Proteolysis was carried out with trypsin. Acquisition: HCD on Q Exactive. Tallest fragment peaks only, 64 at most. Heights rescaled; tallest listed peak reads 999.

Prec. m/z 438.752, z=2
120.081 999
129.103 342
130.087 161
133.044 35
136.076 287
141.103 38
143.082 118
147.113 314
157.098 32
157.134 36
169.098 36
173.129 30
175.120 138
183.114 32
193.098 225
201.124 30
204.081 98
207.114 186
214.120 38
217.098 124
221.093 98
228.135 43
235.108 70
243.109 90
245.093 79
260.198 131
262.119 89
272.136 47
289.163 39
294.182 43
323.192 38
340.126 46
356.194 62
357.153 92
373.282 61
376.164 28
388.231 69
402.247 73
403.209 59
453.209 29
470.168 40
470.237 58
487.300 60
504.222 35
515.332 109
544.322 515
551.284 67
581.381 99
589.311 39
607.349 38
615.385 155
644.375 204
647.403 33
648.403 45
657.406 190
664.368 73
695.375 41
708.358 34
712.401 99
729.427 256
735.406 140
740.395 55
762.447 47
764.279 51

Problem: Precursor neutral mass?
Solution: 875.489 Da, found by subtracting 1.00728 from the m/z and multiplying the difference by 2.

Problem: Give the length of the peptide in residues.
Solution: The peptide is 7 residues long.

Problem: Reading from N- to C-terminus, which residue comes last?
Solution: The residue is lysine (K).

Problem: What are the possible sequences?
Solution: FNNQILK
Confidence in the match: near certain
Runners-up: none

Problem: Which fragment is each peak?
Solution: y1 147.113 | y2 260.198 | y3 373.282 | y5 615.385 | y6 729.427 | b2 262.119 | b3 376.164 | b4 504.222 | y1-H2O 129.103 | y1-NH3 130.087 | y6-NH3 712.401 | b2-NH3 245.093 | internal-NQI 356.194 | internal-NNQ 357.153 | internal-NNQI 470.237 | immonium F 120.081